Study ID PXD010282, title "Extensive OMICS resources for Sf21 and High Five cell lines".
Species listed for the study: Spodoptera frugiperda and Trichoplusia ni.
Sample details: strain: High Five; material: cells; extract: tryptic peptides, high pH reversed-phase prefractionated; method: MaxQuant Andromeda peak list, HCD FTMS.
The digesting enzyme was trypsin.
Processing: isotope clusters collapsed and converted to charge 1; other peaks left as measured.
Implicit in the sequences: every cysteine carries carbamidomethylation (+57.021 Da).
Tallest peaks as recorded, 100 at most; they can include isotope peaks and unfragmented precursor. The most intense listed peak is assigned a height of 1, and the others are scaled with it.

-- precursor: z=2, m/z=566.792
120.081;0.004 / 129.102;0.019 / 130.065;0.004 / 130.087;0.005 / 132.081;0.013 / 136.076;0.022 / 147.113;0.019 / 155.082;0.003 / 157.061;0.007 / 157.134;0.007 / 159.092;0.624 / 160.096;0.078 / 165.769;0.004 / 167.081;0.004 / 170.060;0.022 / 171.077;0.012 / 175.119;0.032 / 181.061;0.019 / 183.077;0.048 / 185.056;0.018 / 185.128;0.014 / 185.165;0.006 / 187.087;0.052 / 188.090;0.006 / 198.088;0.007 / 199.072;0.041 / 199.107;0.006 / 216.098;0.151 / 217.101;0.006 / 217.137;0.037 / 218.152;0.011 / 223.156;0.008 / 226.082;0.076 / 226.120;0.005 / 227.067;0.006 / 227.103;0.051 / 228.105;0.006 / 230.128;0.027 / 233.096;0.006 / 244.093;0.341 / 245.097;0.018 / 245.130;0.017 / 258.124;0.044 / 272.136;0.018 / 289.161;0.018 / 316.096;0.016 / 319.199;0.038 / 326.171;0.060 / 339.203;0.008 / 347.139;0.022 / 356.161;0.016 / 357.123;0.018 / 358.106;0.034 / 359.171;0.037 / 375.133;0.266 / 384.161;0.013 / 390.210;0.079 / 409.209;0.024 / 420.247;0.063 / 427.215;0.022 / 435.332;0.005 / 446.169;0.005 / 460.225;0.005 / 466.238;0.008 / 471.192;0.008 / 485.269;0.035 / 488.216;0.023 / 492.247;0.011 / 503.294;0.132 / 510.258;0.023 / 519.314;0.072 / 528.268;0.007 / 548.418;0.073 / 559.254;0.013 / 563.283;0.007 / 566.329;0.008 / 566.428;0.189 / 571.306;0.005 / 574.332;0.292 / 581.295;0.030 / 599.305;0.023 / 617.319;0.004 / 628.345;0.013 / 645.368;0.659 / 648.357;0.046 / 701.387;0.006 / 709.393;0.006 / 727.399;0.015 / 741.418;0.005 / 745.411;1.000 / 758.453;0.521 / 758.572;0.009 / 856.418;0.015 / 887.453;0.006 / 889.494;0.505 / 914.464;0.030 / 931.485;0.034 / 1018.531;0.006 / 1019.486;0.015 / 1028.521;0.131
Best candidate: NEMLAAITNR (50%); alternatively NEMLAALTNR (50%)
Precursor neutral mass: 1131.569 Da
Interpreted peaks, taking the likeliest candidate: internal-LA-CO = 157.13, y1 = 175.12, internal-LA = 185.13, a2 = 216.10, a2 M+1 = 217.10, internal-ML-CO = 217.14, b2-H2O = 226.08, b2-NH3 = 227.07, b2 = 244.09, b2 M+1 = 245.10, internal-ML = 245.13, y2-NH3 = 272.14, y2 = 289.16, a3 = 347.14, b3-H2O = 357.12, b3-NH3 = 358.11, b3 = 375.13, y3 = 390.21, a4 = 460.23, b4-NH3 = 471.19, b4 = 488.22, y4 = 503.29, b5 = 559.25, y5 = 574.33, y6-NH3 = 628.35, y6 = 645.37, y7 = 758.45, y8 = 889.49, y9 = 1018.53